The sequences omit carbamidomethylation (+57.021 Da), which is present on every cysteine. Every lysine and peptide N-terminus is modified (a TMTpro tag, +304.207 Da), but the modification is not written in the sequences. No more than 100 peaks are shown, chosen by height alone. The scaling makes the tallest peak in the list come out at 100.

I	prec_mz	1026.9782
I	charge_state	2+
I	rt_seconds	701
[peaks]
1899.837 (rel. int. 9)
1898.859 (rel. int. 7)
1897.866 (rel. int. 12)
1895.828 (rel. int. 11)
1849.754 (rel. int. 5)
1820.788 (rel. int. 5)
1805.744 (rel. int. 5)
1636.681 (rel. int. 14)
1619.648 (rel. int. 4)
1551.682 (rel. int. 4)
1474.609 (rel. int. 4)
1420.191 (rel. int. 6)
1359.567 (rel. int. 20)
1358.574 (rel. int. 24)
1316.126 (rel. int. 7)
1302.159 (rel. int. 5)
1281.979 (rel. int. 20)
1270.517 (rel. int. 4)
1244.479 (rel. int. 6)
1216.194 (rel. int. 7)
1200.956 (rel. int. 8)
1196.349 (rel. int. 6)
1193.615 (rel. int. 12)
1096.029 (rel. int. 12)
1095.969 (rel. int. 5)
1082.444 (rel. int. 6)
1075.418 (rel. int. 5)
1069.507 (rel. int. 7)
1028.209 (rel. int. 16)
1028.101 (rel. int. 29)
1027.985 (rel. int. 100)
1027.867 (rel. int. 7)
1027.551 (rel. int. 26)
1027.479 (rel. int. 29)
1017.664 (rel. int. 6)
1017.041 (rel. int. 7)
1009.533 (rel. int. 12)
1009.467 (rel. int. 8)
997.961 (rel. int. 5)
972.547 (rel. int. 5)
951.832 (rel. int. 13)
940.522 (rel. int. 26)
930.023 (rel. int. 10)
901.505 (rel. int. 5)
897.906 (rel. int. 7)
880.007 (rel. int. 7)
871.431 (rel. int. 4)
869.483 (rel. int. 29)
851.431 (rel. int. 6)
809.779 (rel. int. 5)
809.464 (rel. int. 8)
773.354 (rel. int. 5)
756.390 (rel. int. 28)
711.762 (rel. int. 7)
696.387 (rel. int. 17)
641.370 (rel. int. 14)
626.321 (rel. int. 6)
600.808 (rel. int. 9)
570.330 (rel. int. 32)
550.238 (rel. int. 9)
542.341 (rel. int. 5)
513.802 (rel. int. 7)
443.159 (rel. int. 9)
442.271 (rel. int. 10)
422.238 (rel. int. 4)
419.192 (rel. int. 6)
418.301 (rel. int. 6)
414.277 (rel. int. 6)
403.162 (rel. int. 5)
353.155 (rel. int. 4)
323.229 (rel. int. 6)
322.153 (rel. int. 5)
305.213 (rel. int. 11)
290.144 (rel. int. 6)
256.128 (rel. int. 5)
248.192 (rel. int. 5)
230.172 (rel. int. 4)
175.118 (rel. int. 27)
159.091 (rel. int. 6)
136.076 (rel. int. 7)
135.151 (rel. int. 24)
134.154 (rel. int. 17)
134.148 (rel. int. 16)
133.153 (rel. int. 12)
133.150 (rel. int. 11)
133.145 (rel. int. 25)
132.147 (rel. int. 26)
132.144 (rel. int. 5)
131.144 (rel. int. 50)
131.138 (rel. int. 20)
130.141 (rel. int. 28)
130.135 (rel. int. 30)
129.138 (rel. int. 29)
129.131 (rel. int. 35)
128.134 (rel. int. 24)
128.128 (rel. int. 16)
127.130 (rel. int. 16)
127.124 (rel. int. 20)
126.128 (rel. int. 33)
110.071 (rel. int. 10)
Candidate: LYDIYWSEEMEDR
Posterior probability: 90%
Modified residues: only the fixed ones
Intensity explained: 41%
Cleavages seen: 8 of 12
From protein: Ribonuclease inhibitor (RNH1, P13489)
Residues: 434-446
Neutral mass: 2051.942 Da
Cleavage: one end was not made by the enzyme
Ions assigned:
126.128 tag reporter
127.124 tag reporter
127.130 tag reporter
128.128 tag reporter
128.134 tag reporter
129.131 tag reporter
129.138 tag reporter
130.135 tag reporter
130.141 tag reporter
131.138 tag reporter
131.144 tag reporter
132.144 tag reporter
132.147 tag reporter
133.145 tag reporter
133.150 tag reporter
133.153 tag reporter
134.148 tag reporter
134.154 tag reporter
135.151 tag reporter
136.076 immonium Y
159.091 immonium W
175.118 y1
290.144 y2
305.213 cleaved tag
418.301 b1
419.192 y3
550.238 y4
696.387 b3
809.464 b4
972.547 b5
1244.479 y9

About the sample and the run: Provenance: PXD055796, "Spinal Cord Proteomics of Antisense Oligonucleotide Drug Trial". The sample was sourced from Homo sapiens. Conditions of this sample: run type: fraction series; material: spinal cord tissue; extract: high-pH reversed-phase peptide fraction; fraction: 56. Proteins were proteolysed with trypsin. Fragmentation: HCD; instrument: Orbitrap Astral.